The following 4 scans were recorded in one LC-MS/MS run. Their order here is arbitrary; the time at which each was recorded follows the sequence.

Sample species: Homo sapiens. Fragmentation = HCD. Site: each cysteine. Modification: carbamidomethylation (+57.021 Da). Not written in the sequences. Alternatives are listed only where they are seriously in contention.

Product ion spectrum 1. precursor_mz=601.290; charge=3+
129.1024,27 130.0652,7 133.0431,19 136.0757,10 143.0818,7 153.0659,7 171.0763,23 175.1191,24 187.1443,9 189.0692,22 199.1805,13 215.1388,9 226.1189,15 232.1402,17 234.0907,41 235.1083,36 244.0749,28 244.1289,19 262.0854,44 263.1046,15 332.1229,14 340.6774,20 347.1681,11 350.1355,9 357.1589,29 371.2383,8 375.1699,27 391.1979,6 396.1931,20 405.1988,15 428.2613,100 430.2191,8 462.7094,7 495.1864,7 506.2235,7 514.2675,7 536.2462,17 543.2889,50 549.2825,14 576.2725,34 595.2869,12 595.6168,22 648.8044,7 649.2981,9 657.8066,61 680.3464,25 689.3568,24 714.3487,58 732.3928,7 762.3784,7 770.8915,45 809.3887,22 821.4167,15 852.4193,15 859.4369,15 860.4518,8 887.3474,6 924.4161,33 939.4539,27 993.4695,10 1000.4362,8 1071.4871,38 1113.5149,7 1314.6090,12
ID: CTLIDKFDEHDGPVR, confident
Assigned peaks: 428.2613: y4; 657.8066: y11²⁺; 714.3487: y12²⁺; 543.2889: y5; 770.8915: y13²⁺; 262.0854: b2; 234.0907: a2; 1071.4871: y9; 235.1083: internal FD-CO; 924.4161: y8; 357.1589: b3-H2O; 244.0749: b2-H2O; 375.1699: b3; 680.3464: y6; 175.1191: y1; 595.6168: precursor-NH3³⁺; 809.3887: y7; 340.6774: y6²⁺; 396.1931: y7-H2O²⁺; 133.0431: a1; 244.1289: internal DK; 536.2462: y9²⁺; 405.1988: y7²⁺; 263.1046: internal FD; 821.4167: y14²⁺; 1314.6090: y11; 595.2869: precursor-H2O³⁺; 993.4695: b8; 649.2981: y11-NH3²⁺; 187.1443: internal TL-CO; 215.1388: internal TL; 371.2383: y3; 762.3784: y13-NH3²⁺; 462.7094: y8²⁺; 648.8044: y11-H2O²⁺; 506.2235: internal DKFD; 391.1979: internal DKF
Elution time: 20.5 minutes

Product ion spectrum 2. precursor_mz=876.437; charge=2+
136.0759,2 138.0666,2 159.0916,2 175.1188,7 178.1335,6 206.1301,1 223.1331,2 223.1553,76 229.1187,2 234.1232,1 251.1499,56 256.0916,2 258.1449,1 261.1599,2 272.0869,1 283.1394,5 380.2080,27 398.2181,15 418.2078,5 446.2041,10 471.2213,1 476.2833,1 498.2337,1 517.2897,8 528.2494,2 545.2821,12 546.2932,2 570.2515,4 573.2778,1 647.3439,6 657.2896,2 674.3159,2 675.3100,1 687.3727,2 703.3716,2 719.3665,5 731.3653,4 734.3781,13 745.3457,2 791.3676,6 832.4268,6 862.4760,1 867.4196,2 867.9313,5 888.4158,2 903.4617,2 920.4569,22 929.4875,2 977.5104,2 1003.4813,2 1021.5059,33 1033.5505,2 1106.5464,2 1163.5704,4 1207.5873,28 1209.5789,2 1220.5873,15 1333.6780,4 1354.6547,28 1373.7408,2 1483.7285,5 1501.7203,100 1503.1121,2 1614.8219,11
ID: HIFFWTWSGNSLTR, confident
Assigned peaks: 1501.7203: y12; 223.1553: a2; 251.1499: b2; 1021.5059: y9; 1207.5873: y10; 1354.6547: y11; 380.2080: b3-H2O; 920.4569: y8; 398.2181: b3; 734.3781: y7; 545.2821: b4; 517.2897: a4; 175.1188: y1; 647.3439: y6; 731.3653: b5; 261.1599: internal IF; 159.0916: imm W; 703.3716: a5; 476.2833: y4
Elution time: 32.8 minutes

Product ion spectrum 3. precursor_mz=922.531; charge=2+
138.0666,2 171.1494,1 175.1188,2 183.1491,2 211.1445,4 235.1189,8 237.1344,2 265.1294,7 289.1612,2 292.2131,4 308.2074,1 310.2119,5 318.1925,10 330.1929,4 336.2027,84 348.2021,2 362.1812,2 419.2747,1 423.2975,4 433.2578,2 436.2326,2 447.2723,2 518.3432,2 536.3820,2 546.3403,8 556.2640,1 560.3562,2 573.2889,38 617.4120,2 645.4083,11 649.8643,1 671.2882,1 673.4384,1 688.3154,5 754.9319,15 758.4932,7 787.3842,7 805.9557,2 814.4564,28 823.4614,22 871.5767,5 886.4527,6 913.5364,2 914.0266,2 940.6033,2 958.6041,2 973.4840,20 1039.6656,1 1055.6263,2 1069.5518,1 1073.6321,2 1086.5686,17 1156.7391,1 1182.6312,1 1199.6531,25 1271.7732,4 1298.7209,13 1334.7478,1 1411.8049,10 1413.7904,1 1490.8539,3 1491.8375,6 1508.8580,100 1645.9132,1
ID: VVHPLVLLSVVDHFNR, confident
Assigned peaks: 1508.8580: y13; 336.2027: b3; 573.2889: y4; 814.4564: y14-H2O²⁺; 1199.6531: y10; 823.4614: y14²⁺; 973.4840: y8; 1086.5686: y9; 754.9319: y13²⁺; 1298.7209: y11; 645.4083: b6; 318.1925: b3-H2O; 1411.8049: y12; 235.1189: internal HP; 546.3403: b5; 787.3842: y6; 758.4932: b7; 1491.8375: y13-NH3; 886.4527: y7; 310.2119: internal PLV; 871.5767: b8; 688.3154: y5; 211.1445: internal PL; 423.2975: internal PLVL; 1271.7732: b12; 1490.8539: y13-H2O; 237.1344: internal VH; 617.4120: a6; 518.3432: a5; 447.2723: internal VHPL; 175.1188: y1; 183.1491: internal PL-CO; 348.2021: internal HPL; 536.3820: internal PLVLL; 436.2326: y3; 433.2578: b4; 940.6033: b9-H2O; 958.6041: b9; 289.1612: y2; 1039.6656: b10-H2O; 649.8643: y11²⁺; 171.1494: a2; 1182.6312: y10-NH3; 1645.9132: y14; 308.2074: a3; 1156.7391: b11; 1069.5518: y9-NH3; 556.2640: y4-NH3; 671.2882: y5-NH3
Elution time: 32.9 minutes

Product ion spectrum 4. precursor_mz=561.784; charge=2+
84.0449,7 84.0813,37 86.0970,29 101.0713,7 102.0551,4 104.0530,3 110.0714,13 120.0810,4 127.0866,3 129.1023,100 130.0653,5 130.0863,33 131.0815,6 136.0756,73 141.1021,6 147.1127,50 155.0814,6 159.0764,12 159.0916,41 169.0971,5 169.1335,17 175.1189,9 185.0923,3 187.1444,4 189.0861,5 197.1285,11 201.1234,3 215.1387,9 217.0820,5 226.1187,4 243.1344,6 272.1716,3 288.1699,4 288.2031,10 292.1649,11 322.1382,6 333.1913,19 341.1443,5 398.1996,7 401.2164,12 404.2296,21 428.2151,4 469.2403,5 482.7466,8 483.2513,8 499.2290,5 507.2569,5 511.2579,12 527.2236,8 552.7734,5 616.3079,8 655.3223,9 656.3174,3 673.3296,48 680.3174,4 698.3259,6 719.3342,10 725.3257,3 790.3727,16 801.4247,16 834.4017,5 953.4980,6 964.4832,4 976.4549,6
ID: TGYKGPDAWK, confident
Assigned peaks: 129.1023: y1-H2O; 136.0756: imm Y; 147.1127: y1; 673.3296: y6; 159.0916: imm W; 84.0813: imm K-NH3; 130.0863: y1-NH3; 404.2296: y3; 333.1913: y2; 801.4247: y7; 790.3727: b8; 401.2164: y7²⁺; 159.0764: b2; 511.2579: y9²⁺; 292.1649: internal YK; 719.3342: b7; 655.3223: y6-H2O; 483.2513: y8²⁺+i; 616.3079: y5; 482.7466: y8²⁺; 131.0815: a2; 155.0814: internal GP; 976.4549: b9; 322.1382: b3; 341.1443: internal GPDA; 507.2569: b5; 552.7734: precursor-H2O²⁺; 964.4832: y8; 127.0866: internal GP-CO
Elution time: 14.6 minutes